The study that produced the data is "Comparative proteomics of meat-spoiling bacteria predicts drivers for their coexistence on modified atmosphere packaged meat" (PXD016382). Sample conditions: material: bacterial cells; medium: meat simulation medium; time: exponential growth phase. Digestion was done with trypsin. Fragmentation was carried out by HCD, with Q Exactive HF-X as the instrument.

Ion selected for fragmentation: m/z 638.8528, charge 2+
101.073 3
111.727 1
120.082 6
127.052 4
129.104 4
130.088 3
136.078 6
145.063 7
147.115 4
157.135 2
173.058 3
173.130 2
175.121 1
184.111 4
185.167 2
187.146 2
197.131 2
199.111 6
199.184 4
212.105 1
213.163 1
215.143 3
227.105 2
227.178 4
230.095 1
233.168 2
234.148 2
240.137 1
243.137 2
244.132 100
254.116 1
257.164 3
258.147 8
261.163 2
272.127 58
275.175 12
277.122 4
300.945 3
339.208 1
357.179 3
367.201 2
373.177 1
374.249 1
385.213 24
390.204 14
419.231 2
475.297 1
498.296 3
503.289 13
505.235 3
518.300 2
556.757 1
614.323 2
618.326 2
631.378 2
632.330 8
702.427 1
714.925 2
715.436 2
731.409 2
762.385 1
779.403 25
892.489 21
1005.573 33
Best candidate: (cam)-DVLLFELDQK
Conf.: 0.80
Alternative assignments: D(cam)VLLFELDQK 0.05
Same sequence; the site is what is uncertain.
Source protein: Aldehyde-alcohol dehydrogenase (adhE, A0AB35G039); Location: 342-351
Explained peaks, assuming the first: 147.115 -> y1; 275.175 -> y2; 390.204 -> y3; 503.289 -> y4; 632.330 -> y5; 779.403 -> y6; 892.489 -> y7; 1005.573 -> y8; 173.058 -> b1; 272.127 -> b2; 385.213 -> b3; 498.296 -> b4; 129.104 -> y1-H2O; 130.088 -> y1-NH3; 257.164 -> y2-H2O; 258.147 -> y2-NH3; 373.177 -> y3-NH3; 614.323 -> y5-H2O; 254.116 -> b2-H2O; 367.201 -> b3-H2O; 145.063 -> a1; 244.132 -> a2; 185.167 -> int(VL-CO); 199.184 -> int(LL-CO); 213.163 -> int(VL); 215.143 -> int(EL-CO); 227.178 -> int(LL); 233.168 -> int(LF-CO); 243.137 -> int(EL); 261.163 -> int(LF); 277.122 -> int(FE); 357.179 -> int(LDQ); 374.249 -> int(LLF); 505.235 -> int(FELD); 101.073 -> Q immonium; 120.082 -> F immonium